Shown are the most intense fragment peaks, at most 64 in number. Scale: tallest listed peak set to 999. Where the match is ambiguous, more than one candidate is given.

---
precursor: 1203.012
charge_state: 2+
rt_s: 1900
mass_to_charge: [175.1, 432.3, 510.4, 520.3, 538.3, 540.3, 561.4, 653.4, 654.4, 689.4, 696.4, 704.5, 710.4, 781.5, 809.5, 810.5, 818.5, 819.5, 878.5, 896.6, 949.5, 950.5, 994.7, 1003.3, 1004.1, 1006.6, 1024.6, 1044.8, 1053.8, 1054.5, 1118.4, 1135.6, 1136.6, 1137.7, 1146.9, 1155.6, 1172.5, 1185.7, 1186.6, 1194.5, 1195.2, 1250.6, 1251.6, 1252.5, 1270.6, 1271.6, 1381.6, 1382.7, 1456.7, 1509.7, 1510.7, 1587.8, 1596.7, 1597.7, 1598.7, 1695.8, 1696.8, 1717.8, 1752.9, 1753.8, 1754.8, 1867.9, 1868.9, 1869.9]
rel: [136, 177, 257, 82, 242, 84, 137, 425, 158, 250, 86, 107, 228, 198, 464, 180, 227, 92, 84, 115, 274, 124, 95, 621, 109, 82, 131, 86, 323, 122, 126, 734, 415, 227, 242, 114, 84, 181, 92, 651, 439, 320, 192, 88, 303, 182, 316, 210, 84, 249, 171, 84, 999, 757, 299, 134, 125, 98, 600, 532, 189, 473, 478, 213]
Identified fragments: 175.1: y1 +R, 432.3: y3 +QE, 561.4: y4 +E, 689.4: y5 +Q, 818.5: y6 +E, 949.5: y7 +M, 1135.6: y8 +W, 1250.6: y9 +D, 1381.6: y10 +M, 1509.7: y11 +Q, 1596.7: y12 +S, 1695.8: y13 +V, 1752.9: y14 +G, 1867.9: y15 +D, 1003.3: y16²⁺ +H, 1053.8: y17²⁺ +T, 1146.9: y19²⁺ +GE, 538.3: b5, 653.4: b6 +D, 710.4: b7 +G, 809.5: b8 +V, 896.6: b9 +S, 1024.6: b10 +Q, 1155.6: b11 +M, 1270.6: b12 +D, 1456.7: b13 +W, 1587.8: b14 +M, 1044.8: y17-H2O²⁺, 520.3: b5-H2O, 878.5: b9-H2O, 1006.6: b10-H2O, 510.4: a5, 781.5: a8, 1194.5: precursor-H2O²⁺, 654.4: b6+i, 810.5: b8+i, 819.5: y6+i, 950.5: y7+i, 1136.6: y8+i, 1251.6: y9+i, 1271.6: b12+i, 1382.7: y10+i, 1510.7: y11+i, 1597.7: y12+i, 1696.8: y13+i, 1753.8: y14+i, 1868.9: y15+i
Candidate: IGETHDGVSQMDWMEQEQER
Reliability: near certain
Also possible: none
Modified residues: none; Monoisotopic mass: 2404.0060 Da; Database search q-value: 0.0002; Neutral mass: 2404.009 Da

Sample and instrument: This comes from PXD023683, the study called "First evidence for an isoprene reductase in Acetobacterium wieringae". Sample details: organism: enrichment culture (Acetobacterium wieringae and Comamonas sp.); material: cells; medium: H2/bicarbonate minimal medium; treatment: no isoprene; time: 10 days. Protein digestion was performed with trypsin. Tandem mass spectra were obtained on Orbitrap Fusion Lumos by means of HCD fragmentation. Fragment tolerance: 0.5 m/z.